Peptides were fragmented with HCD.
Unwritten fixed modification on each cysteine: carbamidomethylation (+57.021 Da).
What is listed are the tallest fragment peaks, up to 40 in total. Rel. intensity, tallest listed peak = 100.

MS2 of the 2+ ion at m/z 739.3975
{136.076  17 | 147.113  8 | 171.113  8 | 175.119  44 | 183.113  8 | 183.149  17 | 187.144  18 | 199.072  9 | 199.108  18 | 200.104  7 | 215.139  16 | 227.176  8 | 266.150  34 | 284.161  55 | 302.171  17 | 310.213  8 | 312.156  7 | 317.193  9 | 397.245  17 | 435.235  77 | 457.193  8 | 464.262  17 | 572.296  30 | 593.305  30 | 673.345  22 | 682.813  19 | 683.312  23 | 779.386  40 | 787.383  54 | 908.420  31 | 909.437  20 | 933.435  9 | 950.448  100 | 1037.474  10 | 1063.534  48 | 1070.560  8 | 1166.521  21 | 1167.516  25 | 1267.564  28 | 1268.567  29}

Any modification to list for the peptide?
No reportable modification.

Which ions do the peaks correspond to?
* 175.119 = y1+
* 435.235 = y3+
* 572.296 = y4+
* 673.345 = y5+
* 787.383 = y6+
* 950.448 = y7+
* 1063.534 = y8+
* 302.171 = b3+
* 183.113 = b2-H2O+
* 284.161 = b3-H2O+
* 397.245 = b4-H2O+
* 187.144 = internal TL-CO
* 215.139 = internal TL
* 227.176 = internal LL
* 136.076 = Imm-Y

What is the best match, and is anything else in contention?
LSTLLYNTHPYR (99%)

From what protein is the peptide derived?
GPI-anchor transamidase component PIGT (PIGT, Q969N2), residues 368 to 379.

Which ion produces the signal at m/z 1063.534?
m/z 1063.534 is identified as y8+, representing the last 8 residues (LYNTHPYR), charge 1+.

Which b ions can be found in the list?
b3.

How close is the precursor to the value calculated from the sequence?
The deviation from the calculated m/z of 739.3935 is +5.4 ppm.